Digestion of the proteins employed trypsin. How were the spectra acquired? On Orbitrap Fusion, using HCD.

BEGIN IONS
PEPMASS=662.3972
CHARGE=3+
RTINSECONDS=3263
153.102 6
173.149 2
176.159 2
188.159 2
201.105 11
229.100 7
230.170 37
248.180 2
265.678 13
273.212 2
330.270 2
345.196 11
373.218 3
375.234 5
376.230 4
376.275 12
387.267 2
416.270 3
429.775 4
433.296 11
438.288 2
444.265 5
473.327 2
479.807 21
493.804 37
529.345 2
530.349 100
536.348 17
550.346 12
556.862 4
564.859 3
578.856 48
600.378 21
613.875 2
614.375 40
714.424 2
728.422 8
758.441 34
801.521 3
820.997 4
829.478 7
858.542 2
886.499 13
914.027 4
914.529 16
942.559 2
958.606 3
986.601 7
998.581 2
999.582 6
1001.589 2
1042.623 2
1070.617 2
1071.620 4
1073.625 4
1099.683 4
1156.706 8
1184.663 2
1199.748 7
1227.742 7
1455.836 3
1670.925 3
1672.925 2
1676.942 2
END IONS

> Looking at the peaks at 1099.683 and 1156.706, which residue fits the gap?
The gap comes to 57.023. The residue that fits is glycine (G), residue mass 57.021.

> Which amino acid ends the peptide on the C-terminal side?
Residue: lysine (K).

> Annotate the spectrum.
376.275 y1+ +K(tmt); 433.296 y2+ +G; 530.349 y3+ +P; 265.678 y3++; 758.441 y5+ +PM; 829.478 y6+ +A; 886.499 y7+ +G; 999.582 y8+ +I; 1184.663 y10+ +GQ; 820.997 y12++ +VK(tmt); 345.196 b1+ +(tmt)-D; 444.265 b2+ +V; 801.521 b3+ +K(tmt); 858.542 b4+ +G; 429.775 b4++; 986.601 b5+ +Q; 493.804 b5++; 1099.683 b6+ +I; 550.346 b6++; 1156.706 b7+ +G; 578.856 b7++; 1227.742 b8+ +A; 614.375 b8++; 1455.836 b10+ +PM; 728.422 b10++; 416.270 a2+; 958.606 a5+; 1199.748 a8+; 201.105 int. PM-CO; 229.100 int. PM; 230.170 intact tag

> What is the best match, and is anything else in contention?
(tmt)-DVK(tmt)GQIGAPMPGK(tmt)
Chance of being right: 99%